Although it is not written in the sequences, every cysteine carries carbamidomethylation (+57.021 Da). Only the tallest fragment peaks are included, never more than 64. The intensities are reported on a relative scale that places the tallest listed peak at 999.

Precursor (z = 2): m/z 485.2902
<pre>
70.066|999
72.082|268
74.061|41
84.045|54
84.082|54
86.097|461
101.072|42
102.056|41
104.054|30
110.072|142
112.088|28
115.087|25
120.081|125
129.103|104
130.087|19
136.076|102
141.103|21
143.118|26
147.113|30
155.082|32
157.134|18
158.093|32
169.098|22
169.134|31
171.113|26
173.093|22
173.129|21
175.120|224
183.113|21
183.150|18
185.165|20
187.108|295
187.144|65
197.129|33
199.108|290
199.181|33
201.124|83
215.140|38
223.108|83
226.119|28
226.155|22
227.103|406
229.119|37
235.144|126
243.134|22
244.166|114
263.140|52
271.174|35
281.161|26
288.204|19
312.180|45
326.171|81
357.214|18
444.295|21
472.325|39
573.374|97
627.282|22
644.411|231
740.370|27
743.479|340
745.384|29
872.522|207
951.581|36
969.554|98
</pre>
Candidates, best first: {"PEVATALLR": "near certain"}
Modified residues: none
Formula: C43H76N12O13
Calculated monoisotopic mass: 968.5655 Da
Cleavages seen: 7 of 8
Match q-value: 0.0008
From protein: cAMP receptor protein (crp5, A0ABY3Z127)
Position in protein: 117-125
Residues whose order the peaks leave open: A6-L7
Matched peaks:
175.12	y1
288.20	y2
472.33	y4
573.37	y5
644.41	y6
743.48	y7
872.52	y8
227.10	b2
326.17	b3
158.09	y1-NH3
271.17	y2-NH3
199.11	a2
143.12	VA-CO internal
155.08	AT-H2O internal
171.11	VA internal
173.09	AT internal
201.12	EV-CO internal
229.12	EV internal
357.21	ATAL internal
70.07	imm(P)
72.08	imm(V)
74.06	imm(T)
84.05	imm(E-H2O)
86.10	imm(L/I)
102.06	imm(E)
112.09	imm(R-NH3)

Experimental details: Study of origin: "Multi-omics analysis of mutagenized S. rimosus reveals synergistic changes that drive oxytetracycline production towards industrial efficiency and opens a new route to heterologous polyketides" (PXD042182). The sample was taken from Streptomyces rimosus subsp. rimosus. The sample: material: cells. The proteins underwent trypsin digestion. Analysis was carried out on Q Exactive HF. These are deconvoluted peaks, so an ion of higher charge, the precursor included, can appear at its 1+ m/z.